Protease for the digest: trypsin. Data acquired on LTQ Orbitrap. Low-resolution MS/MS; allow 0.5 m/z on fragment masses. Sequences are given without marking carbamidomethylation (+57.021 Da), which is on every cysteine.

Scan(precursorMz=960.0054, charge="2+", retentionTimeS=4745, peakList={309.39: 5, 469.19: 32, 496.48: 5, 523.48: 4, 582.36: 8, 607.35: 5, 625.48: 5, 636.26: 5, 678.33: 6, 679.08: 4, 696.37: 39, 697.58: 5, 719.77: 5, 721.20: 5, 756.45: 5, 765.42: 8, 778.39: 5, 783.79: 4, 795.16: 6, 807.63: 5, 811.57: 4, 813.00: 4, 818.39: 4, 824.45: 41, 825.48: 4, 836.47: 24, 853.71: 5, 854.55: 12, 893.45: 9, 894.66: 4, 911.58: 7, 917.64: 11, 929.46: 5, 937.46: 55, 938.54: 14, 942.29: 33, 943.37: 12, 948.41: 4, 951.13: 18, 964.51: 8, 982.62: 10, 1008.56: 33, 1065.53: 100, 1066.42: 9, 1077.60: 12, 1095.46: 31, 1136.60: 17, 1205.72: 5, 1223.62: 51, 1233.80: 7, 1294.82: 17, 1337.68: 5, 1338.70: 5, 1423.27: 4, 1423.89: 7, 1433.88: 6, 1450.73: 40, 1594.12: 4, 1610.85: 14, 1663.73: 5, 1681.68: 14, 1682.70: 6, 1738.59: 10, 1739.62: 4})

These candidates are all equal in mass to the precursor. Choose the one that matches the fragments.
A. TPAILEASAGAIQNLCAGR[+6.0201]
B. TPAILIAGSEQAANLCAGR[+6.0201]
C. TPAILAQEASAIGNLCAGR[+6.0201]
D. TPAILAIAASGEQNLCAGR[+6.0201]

Option A, TPAILEASAGAIQNLCAGR[+6.0201].

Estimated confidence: 0.99
Interpreted peaks:
ion	m/z
y4	469.19
y5	582.36
b6-H2O	607.35
b6	625.48
y6 or b7	696.37
b8-H2O	765.42
y7	824.45
b9-H2O	836.47
b9	854.55
b10-H2O	893.45
b10	911.58
y8	937.46
y8 13C	938.54
prec-H2O++	951.13
b11-H2O	964.51
b11	982.62
y9	1008.56
y10	1065.53
y10 13C	1066.42
b12-H2O	1077.60
b12	1095.46
y11	1136.60
y12	1223.62
y13	1294.82
b14	1337.68
b14 13C	1338.70
b15-NH3	1433.88
b15	1450.73
b16	1610.85
b17-H2O	1663.73
b17	1681.68
b17 13C	1682.70